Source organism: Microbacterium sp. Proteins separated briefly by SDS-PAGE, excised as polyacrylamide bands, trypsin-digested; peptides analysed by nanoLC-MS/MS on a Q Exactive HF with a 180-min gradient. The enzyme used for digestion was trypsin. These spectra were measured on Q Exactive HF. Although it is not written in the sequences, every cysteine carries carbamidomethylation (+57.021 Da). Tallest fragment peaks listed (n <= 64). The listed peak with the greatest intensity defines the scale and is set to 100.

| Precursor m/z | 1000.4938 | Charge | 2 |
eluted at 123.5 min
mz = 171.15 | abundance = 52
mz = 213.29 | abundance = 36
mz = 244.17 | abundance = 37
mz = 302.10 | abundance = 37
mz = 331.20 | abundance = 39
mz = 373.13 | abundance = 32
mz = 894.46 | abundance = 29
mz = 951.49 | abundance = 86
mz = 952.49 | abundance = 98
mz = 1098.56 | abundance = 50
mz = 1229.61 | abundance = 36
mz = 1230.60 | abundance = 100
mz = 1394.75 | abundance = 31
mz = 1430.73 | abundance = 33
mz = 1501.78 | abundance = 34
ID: VVDGEASLMFGPFATFSPK
Reliability: strong
Mods: none; Molecular formula: C93H138N20O27S; Calculated monoisotopic mass: 1998.9761 Da; Matched intensity: 68%; Bond coverage: 6 of 18; Protein: Probable malate:quinone oxidoreductase (mqo, A0A4Y4B1B1)
Peak assignments: 244.17: y2, 331.20: y3, 894.46: y8, 951.49: y9, 1098.56: y10, 1229.61: y11, 171.15: a2, 302.10: int(DGE), 373.13: int(DGEA), 952.49: y9+i